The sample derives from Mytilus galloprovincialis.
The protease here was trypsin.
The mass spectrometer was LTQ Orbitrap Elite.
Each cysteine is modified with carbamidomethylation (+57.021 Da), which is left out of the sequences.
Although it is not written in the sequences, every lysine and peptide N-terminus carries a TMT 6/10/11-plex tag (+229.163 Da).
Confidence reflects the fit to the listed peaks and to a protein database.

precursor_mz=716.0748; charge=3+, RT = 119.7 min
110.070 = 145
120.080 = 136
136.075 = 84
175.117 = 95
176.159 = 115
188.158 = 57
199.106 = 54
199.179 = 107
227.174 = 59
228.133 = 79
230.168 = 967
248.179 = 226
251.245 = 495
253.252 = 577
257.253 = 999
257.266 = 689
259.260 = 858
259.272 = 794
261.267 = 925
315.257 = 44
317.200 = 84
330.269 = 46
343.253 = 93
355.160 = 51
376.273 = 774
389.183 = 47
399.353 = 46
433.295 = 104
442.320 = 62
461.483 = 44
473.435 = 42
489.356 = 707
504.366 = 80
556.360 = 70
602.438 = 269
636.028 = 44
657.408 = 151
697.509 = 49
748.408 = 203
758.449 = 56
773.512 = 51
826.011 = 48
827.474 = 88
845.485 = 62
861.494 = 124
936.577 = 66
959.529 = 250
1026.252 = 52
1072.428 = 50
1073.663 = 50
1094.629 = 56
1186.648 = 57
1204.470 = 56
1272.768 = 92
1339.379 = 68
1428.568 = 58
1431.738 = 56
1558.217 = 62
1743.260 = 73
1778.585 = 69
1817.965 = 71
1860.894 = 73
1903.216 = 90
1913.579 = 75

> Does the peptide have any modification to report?
No.

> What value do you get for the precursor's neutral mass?
From (m/z − 1.00728) × 3 we get 2145.203 Da.

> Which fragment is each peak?
y1 376.273, y2 433.295, y5 748.408, y6 861.494, b1 343.253, b2 442.320, b4 556.360, b5 657.408, b6 758.449, b7 845.485, b8 959.529, b10 1186.648, b7-H2O 827.474, a1 315.257, intact tag 230.168

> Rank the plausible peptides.
IVGGTTSNINVLNSNGK
Confidence in the match: high, 99%

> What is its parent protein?
Hemicentin (MGAL_10B047027, A0A8B6FU41), residues 1884 to 1900.

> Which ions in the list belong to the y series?
y1, y2, y5 and y6.

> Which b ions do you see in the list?
b1, b2, b4, b5, b6, b7, b8 and b10.

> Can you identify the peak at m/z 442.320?
Ion: b2. m/z: 442.320. Corresponds to the first 2 residues (IV), charge 1+.